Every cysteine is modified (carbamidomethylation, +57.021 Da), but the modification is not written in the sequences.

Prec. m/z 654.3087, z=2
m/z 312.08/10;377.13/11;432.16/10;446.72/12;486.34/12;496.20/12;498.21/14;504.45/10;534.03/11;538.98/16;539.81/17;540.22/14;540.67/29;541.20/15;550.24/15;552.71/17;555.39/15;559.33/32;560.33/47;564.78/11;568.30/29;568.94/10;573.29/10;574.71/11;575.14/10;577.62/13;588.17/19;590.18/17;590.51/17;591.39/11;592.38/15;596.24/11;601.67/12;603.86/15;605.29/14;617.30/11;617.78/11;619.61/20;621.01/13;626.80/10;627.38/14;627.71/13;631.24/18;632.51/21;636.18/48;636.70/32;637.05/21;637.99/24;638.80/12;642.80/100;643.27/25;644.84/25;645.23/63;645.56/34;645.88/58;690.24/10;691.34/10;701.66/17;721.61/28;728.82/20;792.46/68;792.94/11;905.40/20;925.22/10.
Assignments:
312.08,y2
498.21,b5-18
573.29,y4-17
590.18,y4
645.23,precursor-18^2
792.46,y6
905.40,y7
Best candidate: TAETLAMDYHR
Probability correct: 99%
Modifications: none; Precursor error: +4.0 ppm; Intensity explained: 15%; Cleavages seen: 4 of 10; Measured neutral mass: 1306.603 Da; Order not fixed by the main ion series: T1-T4, A6-M7, D8-Y9, H10-R11

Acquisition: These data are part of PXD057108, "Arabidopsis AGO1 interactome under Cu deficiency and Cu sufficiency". organism=Arabidopsis thaliana. The sample: strain: Col-0; material: seedlings; time: 12 days growth; extract: Strep-Tactin affinity purification of TST-AGO1 complexes. Enzyme: trypsin. Tandem mass spectra were obtained on Orbitrap Fusion by means of CID fragmentation. Fragment m/z values are accurate only to about 0.5.